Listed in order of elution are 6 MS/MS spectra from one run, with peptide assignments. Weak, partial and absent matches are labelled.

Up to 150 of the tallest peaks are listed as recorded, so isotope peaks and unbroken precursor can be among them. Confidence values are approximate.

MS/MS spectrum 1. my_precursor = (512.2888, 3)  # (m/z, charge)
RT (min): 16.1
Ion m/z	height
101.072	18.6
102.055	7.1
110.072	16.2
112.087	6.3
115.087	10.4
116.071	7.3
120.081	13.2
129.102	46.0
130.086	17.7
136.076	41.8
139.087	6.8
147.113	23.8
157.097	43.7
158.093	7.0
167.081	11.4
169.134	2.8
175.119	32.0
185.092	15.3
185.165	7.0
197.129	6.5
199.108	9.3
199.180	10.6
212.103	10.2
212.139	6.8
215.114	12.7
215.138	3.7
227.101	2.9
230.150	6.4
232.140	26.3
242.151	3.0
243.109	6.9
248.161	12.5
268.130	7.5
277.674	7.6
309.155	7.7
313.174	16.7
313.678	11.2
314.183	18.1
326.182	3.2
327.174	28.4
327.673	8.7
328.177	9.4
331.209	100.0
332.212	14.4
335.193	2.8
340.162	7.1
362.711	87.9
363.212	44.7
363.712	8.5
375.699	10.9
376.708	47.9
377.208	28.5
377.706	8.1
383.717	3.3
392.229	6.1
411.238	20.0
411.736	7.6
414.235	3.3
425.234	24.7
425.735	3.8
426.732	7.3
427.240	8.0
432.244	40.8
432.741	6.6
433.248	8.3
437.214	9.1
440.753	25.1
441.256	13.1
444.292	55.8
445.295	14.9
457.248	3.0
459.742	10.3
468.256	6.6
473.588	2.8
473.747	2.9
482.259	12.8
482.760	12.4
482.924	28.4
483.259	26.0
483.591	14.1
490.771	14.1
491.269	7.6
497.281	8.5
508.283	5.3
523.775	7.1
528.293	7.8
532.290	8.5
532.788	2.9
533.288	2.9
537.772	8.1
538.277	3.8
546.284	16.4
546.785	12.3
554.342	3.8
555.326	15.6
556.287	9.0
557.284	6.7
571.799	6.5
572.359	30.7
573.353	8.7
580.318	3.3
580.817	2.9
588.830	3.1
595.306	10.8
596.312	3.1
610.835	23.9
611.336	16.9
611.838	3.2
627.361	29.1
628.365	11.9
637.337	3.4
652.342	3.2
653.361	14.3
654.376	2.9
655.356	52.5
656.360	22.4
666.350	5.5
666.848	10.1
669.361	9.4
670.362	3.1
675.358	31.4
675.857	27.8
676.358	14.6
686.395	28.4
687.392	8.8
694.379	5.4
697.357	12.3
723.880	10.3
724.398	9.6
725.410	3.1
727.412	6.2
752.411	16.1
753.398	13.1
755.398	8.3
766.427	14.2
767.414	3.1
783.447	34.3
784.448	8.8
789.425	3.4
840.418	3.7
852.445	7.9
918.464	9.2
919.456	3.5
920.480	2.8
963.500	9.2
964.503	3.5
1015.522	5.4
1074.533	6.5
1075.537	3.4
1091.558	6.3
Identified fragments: 175.119: y1 +R, 232.140: y2 +G, 331.209: y3 +V, 444.292: y4 +I, 686.395: y6 +NQ, 783.447: y7 +P, 392.229: y7^2+, 440.753: y8^2+ +P, 556.287: b4, 655.356: b5 +V, 752.411: b6 +P, 376.708: b6^2+, 425.234: b7^2+ +P, 963.500: b8 +N, 482.259: b8^2+, 1091.558: b9 +Q, 546.284: b9^2+, 158.093: y1-17, 215.114: y2-17, 314.183: y3-17, 555.326: y5-17, 766.427: y7-17, 383.717: y7-17^2+, 432.244: y8-17^2+, 473.747: b8-17^2+, 1074.533: b9-17, 537.772: b9-17^2+, 528.293: a4, 627.361: a5, 129.102: internal-VG-28, 157.097: internal-VG, 169.134: internal-VP-28, 197.129: internal-VP, 212.103: internal-PN, 242.151: internal-QI, 243.109: internal-NQ, 309.155: internal-PPN, 340.162: internal-PNQ, 437.214: internal-PPNQ, 101.072: imm. Q, 110.072: imm. H, 112.087: imm. R-17, 120.081: imm. F, 332.212: y3 M+1, 377.208: b6^2+ M+1, 425.735: b7^2+ M+1, 432.741: y8-17^2+ M+1, 441.256: y8^2+ M+1, 445.295: y4 M+1, 482.760: b8^2+ M+1, 538.277: b9-17^2+ M+1, 546.785: b9^2+ M+1, 628.365: a5 M+1, 656.360: b5 M+1, 687.392: y6 M+1, 784.448: y7 M+1, 964.503: b8 M+1, 1075.537: b9-17 M+1
Peptide: FKHE[Methyl]VPPNQIVGR
Estimated confidence: 0.65
Close rivals: FK[Methyl]HEVPPNQIVGR 0.20

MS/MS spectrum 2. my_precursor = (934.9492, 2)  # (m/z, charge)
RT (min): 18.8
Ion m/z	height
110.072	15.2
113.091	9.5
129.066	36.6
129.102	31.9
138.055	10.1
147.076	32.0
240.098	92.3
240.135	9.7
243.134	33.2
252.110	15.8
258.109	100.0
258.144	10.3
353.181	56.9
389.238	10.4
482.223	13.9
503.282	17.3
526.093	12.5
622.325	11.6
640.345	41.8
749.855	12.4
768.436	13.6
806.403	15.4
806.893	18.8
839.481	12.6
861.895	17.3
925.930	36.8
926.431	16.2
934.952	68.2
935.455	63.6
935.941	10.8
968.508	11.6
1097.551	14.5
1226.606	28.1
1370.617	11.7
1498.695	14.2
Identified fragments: 389.238: y3 +LEK, 503.282: y4 +N, 640.345: y5 +H, 768.436: y6 +K, 839.481: y7 +A, 968.508: y8 +E, 1097.551: y9 +E, 1226.606: y10 +E, 1498.695: y12 +EE[Methyl], 749.855: y12^2+, 806.403: y13^2+ +L, 258.109: b2 +EQ, 861.895: b14^2+, 129.102: y1-18, 258.144: y2-18, 622.325: y5-18, 240.098: b2-18, 353.181: b3-18, 482.223: b4-18, 925.930: precursor-18^2+, 934.952: precursor^2+, 243.134: internal-LE, 252.110: internal-HN, 110.072: imm. H, 926.431: precursor-18^2+ M+1, 935.455: precursor^2+ M+1
Peptide: EQLEE[Methyl]EEEAKHNLEK
Estimated confidence: 0.80
Close rivals: EQLE[Methyl]EEEEAKHNLEK 0.05; something else 0.15

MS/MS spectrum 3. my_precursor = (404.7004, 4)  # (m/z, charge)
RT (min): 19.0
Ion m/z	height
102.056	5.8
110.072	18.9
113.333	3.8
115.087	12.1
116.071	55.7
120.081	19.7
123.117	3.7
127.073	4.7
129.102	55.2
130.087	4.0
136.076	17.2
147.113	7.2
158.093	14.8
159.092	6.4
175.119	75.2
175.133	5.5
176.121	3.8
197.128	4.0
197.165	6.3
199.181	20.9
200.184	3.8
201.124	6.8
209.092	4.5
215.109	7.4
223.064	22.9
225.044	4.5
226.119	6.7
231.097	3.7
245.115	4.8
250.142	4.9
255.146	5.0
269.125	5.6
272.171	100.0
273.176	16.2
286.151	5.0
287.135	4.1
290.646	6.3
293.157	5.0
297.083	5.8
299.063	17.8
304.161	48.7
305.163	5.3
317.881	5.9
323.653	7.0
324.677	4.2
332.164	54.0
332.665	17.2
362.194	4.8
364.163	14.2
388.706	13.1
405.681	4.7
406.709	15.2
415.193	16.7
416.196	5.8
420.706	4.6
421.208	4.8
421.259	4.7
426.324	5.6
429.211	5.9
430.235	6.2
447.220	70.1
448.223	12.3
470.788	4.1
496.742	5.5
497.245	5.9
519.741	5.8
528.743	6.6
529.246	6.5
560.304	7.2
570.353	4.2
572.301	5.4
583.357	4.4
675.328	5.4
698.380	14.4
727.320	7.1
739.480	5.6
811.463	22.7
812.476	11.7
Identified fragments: 175.119: y1 +R, 304.161: y2 +E, 447.220: y3 +E[Methyl], 560.304: y4 +L, 675.328: y5 +D, 290.646: b5^2+, 727.320: b6 +M[Oxidation], 364.163: b6^2+, 420.706: b7^2+ +I, 528.743: b9^2+ +TD, 158.093: y1-17, 286.151: y2-18, 287.135: y2-17, 429.211: y3-18, 215.109: y3-18^2+, 226.119: b2-17, 362.194: b3-18, 519.741: b9-18^2+, 332.164: internal-AM[Oxidation]I, 102.056: imm. E, 110.072: imm. H, 176.121: y1 M+1, 305.163: y2 M+1, 421.208: b7^2+ M+1, 448.223: y3 M+1, 529.246: b9^2+ M+1
Peptide: NKHEAM[Oxidation]ITDLE[Methyl]ER
Estimated confidence: 0.90
Close rivals: -

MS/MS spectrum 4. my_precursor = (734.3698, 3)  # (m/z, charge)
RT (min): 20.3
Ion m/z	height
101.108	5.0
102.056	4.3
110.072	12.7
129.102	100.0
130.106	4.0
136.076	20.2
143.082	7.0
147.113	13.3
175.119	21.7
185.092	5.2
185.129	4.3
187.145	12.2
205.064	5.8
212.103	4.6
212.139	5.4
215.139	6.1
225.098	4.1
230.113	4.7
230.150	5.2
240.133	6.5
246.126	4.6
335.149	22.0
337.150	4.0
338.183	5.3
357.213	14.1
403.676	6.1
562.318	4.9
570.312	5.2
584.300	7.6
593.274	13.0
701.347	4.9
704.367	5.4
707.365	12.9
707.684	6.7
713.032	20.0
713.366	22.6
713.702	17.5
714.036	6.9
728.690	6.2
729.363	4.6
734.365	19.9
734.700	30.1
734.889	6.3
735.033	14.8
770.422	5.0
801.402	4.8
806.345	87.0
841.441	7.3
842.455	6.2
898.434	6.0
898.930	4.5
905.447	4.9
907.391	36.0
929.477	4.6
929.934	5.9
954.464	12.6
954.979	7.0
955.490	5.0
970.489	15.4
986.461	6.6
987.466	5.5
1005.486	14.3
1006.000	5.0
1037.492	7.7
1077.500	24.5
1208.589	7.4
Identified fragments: 175.119: y1 +R, 593.274: y4 +QE[Methyl]M[Oxidation], 905.447: y7 +AQI, 929.934: y15^2+, 986.461: y16^2+ +L, 230.150: b2 +KT, 801.402: b7, 929.477: b8 +K, 584.300: b10^2+ +TH, 970.489: y8-64, 212.139: b2-18, 1005.486: b17-17^2+, 101.108: a1, 713.032: precursor-64^3+, 728.690: precursor-17^3+, 734.365: precursor^3+, 102.056: imm. E, 110.072: imm. H, 713.366: precursor-64^3+ M+1, 713.702: precursor-64^3+ M+2, 714.036: precursor-64^3+ M+3, 734.700: precursor^3+ M+1, 735.033: precursor^3+ M+2
Peptide: KTLEEEAKTHEAQIQE[Methyl]M[Oxidation]R
Estimated confidence: 0.40
Close rivals: something else 0.60

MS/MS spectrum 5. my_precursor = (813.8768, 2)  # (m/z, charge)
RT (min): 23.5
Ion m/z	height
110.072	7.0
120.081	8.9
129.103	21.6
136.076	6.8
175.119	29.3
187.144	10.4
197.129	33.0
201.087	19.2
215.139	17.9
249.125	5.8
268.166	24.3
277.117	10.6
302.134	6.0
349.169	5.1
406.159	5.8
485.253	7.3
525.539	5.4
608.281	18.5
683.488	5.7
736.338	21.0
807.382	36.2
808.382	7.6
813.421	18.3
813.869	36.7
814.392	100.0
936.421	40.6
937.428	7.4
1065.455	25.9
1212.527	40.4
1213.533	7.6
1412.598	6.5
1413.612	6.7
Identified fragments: 175.119: y1 +R, 349.169: y2 +C[Propionamide], 608.281: y5 +TSA, 736.338: y6 +Q, 807.382: y7 +A, 936.421: y8 +E, 1065.455: y9 +E, 1212.527: y10 +F, 1412.598: y12 +AE, 215.139: b2 +LT, 197.129: b2-18, 268.166: b3-18, 187.144: a2, 813.869: precursor^2+, 201.087: internal-AE, 249.125: internal-EF-28, 277.117: internal-EF, 302.134: internal-TAE, 406.159: internal-EFE, 120.081: imm. F, 808.382: y7 M+1, 937.428: y8 M+1, 1213.533: y10 M+1, 1413.612: y12 M+1
Peptide: LTAEFEEAQTSAC[Propionamide]R
Estimated confidence: 0.70
Close rivals: something else 0.30

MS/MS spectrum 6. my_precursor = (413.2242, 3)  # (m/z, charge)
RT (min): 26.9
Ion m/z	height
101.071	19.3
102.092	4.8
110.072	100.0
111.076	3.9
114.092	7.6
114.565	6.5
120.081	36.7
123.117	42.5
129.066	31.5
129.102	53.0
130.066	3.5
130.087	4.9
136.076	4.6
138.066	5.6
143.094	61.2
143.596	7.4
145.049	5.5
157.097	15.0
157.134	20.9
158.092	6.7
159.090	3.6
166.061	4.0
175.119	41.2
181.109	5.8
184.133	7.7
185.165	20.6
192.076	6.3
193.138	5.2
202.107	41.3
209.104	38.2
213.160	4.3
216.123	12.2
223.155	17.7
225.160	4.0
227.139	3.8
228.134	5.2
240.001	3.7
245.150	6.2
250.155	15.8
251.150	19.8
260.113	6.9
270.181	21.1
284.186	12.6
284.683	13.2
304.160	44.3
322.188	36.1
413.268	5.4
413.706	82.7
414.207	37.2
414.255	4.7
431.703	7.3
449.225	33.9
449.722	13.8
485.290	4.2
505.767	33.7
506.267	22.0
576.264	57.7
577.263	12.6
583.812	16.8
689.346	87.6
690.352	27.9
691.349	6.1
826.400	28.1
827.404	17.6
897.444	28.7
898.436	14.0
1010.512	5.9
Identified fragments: 175.119: y1 +R, 304.160: y2 +E, 576.264: y4 +E[Methyl]E, 689.346: y5 +L, 826.400: y6 +H, 897.444: y7 +A, 449.225: y7^2+, 505.767: y8^2+ +L, 583.812: y10^2+ +GV, 129.066: b2 +AG, 228.134: b3 +V, 158.092: y1-17, 101.071: a2, 129.102: internal-GV-28, 157.097: internal-GV, 181.109: internal-AH-28, 185.165: internal-VL-28, 209.104: internal-AH, 213.160: internal-VL, 223.155: internal-HL-28, 251.150: internal-HL, 270.181: internal-GVL, 322.188: internal-LAH, 110.072: imm. H, 111.076: imm. H M+1, 506.267: y8^2+ M+1, 577.263: y4 M+1, 690.352: y5 M+1, 691.349: y5 M+2, 827.404: y6 M+1
Peptide: AGVLAHLE[Methyl]EER
Estimated confidence: 0.45
Close rivals: AGVLAHLEE[Methyl]ER 0.45

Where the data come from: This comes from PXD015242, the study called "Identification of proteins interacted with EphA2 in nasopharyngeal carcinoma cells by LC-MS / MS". The sample analysed here came from Homo sapiens. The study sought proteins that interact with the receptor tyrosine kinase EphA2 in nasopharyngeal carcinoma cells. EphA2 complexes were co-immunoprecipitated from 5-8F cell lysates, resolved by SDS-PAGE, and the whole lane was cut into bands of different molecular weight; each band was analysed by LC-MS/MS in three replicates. Sample conditions: strain: 5-8F nasopharyngeal carcinoma cell line; material: cell lysate; health: nasopharyngeal carcinoma; extract: anti-EphA2 co-immunoprecipitate, SDS-PAGE in-gel tryptic digest. Digestion protease: trypsin. Fragment spectra were generated by HCD and measured on Q Exactive.